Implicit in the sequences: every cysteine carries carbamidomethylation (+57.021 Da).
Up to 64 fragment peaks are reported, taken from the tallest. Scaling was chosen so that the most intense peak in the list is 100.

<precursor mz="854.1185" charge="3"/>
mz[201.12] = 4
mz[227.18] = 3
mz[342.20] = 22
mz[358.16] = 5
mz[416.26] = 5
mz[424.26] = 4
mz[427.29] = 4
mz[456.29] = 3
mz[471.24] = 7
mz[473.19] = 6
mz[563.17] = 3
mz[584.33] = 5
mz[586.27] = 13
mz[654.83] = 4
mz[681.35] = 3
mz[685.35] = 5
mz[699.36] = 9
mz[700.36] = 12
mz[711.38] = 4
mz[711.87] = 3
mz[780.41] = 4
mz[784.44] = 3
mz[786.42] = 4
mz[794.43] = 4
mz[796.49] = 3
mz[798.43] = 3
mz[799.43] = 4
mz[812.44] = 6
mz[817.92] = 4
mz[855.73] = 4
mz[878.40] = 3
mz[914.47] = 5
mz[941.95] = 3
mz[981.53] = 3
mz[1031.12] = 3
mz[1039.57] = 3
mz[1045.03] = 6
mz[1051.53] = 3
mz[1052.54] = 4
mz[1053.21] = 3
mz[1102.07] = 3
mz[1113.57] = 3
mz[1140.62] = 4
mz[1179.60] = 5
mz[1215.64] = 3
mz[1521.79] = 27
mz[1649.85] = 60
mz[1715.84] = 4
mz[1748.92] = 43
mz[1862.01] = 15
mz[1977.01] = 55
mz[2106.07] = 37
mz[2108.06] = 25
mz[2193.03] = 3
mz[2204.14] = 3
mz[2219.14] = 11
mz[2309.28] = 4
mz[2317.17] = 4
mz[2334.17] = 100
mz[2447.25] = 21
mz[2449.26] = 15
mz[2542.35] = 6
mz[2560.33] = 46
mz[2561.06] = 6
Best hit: ILDLEDLVQTLQQHQNNAALQR [very high]
Monoisotopic mass: 2559.3405 Da
Intensity explained: 75%
Backbone bonds with an ion: 15 of 21
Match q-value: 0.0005
Protein match: UBX domain-containing protein 11 (Ubxn11, Q9D572)
Organism: Mus musculus
Observed mass: 2559.334 Da
Residues whose order the peaks leave open: L11-Q12, N16-A19, L20-R22
Labelled peaks: y3 416.26 | y7 786.42 | y8 914.47 | y9 1051.53 | y10 1179.60 | y13 1521.79 | y14 1649.85 | y15 1748.92 | y16 1862.01 | y17 1977.01 | y18 2106.07 | y19 2219.14 | y20 2334.17 | y21 2447.25 | b2 227.18 | b3 342.20 | b5 584.33 | b6 699.36 | b7 812.44 | b9 1039.57 | b10 1140.62 | y18-NH3++ 1045.03 | y20-NH3 2317.17 | y21-NH3++ 1215.64 | b6-H2O 681.35 | b7-H2O 794.43 | a7 784.44 | precursor 2560.33 | LDLE internal 471.24 | DLED internal 473.19

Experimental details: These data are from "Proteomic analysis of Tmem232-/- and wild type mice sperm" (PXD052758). Derived from Mus musculus. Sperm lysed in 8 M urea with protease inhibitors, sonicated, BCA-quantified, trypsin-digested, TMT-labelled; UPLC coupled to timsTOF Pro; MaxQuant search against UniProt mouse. Recorded for this sample: material: sperm from caudal epididymis; time: 8 weeks old; multiplexed genotypes: Tmem232 knockout and wild type. The protein sample was treated with trypsin for digestion. Tandem mass spectra were obtained on timsTOF Pro. Note that fragments of known charge are reported as if singly charged.